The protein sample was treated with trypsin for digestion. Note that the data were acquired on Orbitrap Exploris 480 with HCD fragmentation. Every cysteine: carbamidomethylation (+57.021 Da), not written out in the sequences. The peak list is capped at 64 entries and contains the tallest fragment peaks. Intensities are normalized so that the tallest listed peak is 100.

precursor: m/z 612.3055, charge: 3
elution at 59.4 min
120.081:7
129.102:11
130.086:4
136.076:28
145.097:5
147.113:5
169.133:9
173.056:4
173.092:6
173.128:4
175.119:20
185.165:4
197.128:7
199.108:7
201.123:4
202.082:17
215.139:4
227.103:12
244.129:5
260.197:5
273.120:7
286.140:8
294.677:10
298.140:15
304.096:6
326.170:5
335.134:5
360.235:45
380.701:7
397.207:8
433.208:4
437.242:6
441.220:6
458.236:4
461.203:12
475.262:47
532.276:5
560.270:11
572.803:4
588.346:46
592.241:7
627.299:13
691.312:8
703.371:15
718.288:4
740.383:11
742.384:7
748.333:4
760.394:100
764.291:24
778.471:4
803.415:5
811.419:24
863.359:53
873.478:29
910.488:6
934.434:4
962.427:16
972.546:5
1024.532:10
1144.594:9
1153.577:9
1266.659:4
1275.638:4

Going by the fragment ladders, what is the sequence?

The precursor at m/z 612.3055, charge 3+, has a neutral mass of 1833.895 Da.

y ions read from the C-terminal end; the starting point is water plus a proton (19.018):
y1 175.119: +156.101 = R
y3 360.235: +185.116 = a mass that would fit G + K
y4 475.262: +115.027 = a mass that would fit D
y5 588.346: +113.084 = L/I
y6 703.371: +115.025 = D
y7 760.394: +57.023 = G
y8 873.478: +113.084 = L/I
y9 972.546: +99.068 = V
y11 1144.594: +172.048 = a mass that would fit D + G
y12 1275.638: +131.044 = M
Whole peptide (MH+) minus the last y ion: 559.26 = unidentified residues

The b ladder begins at 1.007 (a proton) and is read from the N-terminus:
b2 197.128: +196.121 = a mass that would fit P + V
b3 326.170: +129.042 = E
b4 397.207: +71.037 = A
b5 560.270: +163.063 = Y
b6 691.312: +131.042 = M
b7 748.333: +57.021 = G
b8 863.359: +115.026 = D
b9 962.427: +99.068 = V

Reading, N- to C-terminus: [196.121 Da]EAYMGDVLGDL[115.027 Da][185.116 Da]R (unresolved stretches are given as masses). Read L as L or I.

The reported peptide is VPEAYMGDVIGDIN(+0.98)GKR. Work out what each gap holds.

VP weighs 196.121, for the gap of 196.121.
N(+0.98) weighs 115.027, for the gap of 115.027.
GK weighs 185.116, for the gap of 185.116.
Whole peptide: calculated 1833.893 Da, measured 1833.895.

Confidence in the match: 0.90
Interpreted peaks:
136.076 → immonium Y
169.133 → a2
173.056 → int GD
175.119 → y1
197.128 → b2
199.108 → int PE-CO
227.103 → int PE
286.140 → int IGD
294.677 → y5++
298.140 → int PEA
304.096 → int MGD
326.170 → b3
360.235 → y3
380.701 → y7++
397.207 → b4
437.242 → y8++
458.236 → y4-NH3
461.203 → int PEAY
475.262 → y4
532.276 → a5
560.270 → b5
572.803 → y11++
588.346 → y5
592.241 → int PEAYM
691.312 → b6
703.371 → y6
742.384 → y7-H2O
748.333 → b7
760.394 → y7
863.359 → b8
873.478 → y8
934.434 → a9
962.427 → b9
972.546 → y9
1144.594 → y11
1275.638 → y12